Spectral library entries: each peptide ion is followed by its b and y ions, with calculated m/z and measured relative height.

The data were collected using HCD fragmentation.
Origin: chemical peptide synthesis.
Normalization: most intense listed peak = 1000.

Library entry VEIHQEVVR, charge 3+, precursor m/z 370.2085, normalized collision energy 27
	[175.119,110] = y(1)+
	[229.118,80] = b(2)+
	[274.187,80] = y(2)+
	[373.256,120] = y(3)+
	[384.212,1000] = y(6)++
	[440.754,240] = y(7)++
	[502.298,240] = y(4)+
	[505.275,170] = y(8)++
	[630.357,730] = y(5)+
	[767.416,260] = y(6)+

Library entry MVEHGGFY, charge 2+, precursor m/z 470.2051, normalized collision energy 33
	[182.081,1000] = y(1)+
	[231.116,100] = b(2)+
	[329.150,110] = y(2)+
	[360.159,20] = b(3)+
	[443.193,10] = y(4)+
	[497.218,110] = b(4)+
	[554.239,80] = b(5)+
	[580.251,270] = y(5)+
	[611.261,460] = b(6)+
	[709.294,130] = y(6)+
	[758.329,180] = b(7)+
	[808.362,200] = y(7)+

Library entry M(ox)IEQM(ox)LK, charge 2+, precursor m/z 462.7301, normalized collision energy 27
	[147.113,150] = y(1)+
	[260.197,70] = y(2)+
	[261.127,230] = b(2)+
	[332.670,10] = y(5)++
	[389.212,30] = y(6)++
	[390.169,80] = b(3)+
	[407.232,90] = y(3)+
	[535.291,200] = y(4)+
	[664.333,1000] = y(5)+
	[777.417,160] = y(6)+

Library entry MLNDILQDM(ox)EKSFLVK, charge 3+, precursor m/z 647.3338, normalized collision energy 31
	[147.113,558] = y(1)+
	[245.132,768] = b(2)+
	[246.181,430] = y(2)+
	[359.175,163] = b(3)+
	[359.265,209] = y(3)+
	[474.202,302] = b(4)+
	[499.273,47] = y(8)++
	[506.334,93] = y(4)+
	[556.786,116] = y(9)++
	[587.286,47] = b(5)+
	[593.366,221] = y(5)+
	[620.816,256] = y(10)++
	[677.358,977] = y(11)++
	[721.461,116] = y(6)+
	[733.900,419] = y(12)++
	[791.413,326] = y(13)++
	[848.435,1000] = y(14)++
	[850.503,116] = y(7)+
	[904.977,256] = y(15)++
	[997.539,105] = y(8)+
	[1112.566,314] = y(9)+
	[1240.624,279] = y(10)+
	[1353.708,151] = y(11)+

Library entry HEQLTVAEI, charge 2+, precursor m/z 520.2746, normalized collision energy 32
	[132.102,859] = y(1)+
	[261.145,129] = y(2)+
	[267.109,318] = b(2)+
	[305.153,177] = b(5)++
	[332.182,71] = y(3)+
	[354.687,35] = b(6)++
	[390.206,47] = b(7)++
	[395.167,341] = b(3)+
	[508.251,471] = b(4)+
	[609.299,765] = b(5)+
	[708.367,1000] = b(6)+
	[779.405,953] = b(7)+
	[908.447,494] = b(8)+

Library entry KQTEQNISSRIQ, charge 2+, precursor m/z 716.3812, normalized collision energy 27
	[590.326,667] = y(5)+
	[643.347,1000] = b(11)++
	[652.334,333] = y(11)++
	[817.453,333] = y(7)+
	[945.511,333] = y(8)+
	[1175.601,1000] = y(10)+

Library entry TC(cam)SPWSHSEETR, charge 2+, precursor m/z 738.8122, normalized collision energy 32
	[175.119,100] = y(1)+
	[262.086,420] = b(2)+
	[276.167,470] = y(2)+
	[349.118,230] = b(3)+
	[379.675,50] = y(6)++
	[405.209,100] = y(3)+
	[423.191,60] = y(7)++
	[446.170,50] = b(4)+
	[516.231,120] = y(8)++
	[534.252,100] = y(4)+
	[564.757,990] = y(9)++
	[608.273,570] = y(10)++
	[621.284,430] = y(5)+
	[688.288,200] = y(11)++
	[758.343,550] = y(6)+
	[845.375,810] = y(7)+
	[856.341,70] = b(7)+
	[1031.454,340] = y(8)+
	[1128.507,1000] = y(9)+
	[1201.458,90] = b(10)+
	[1215.539,600] = y(10)+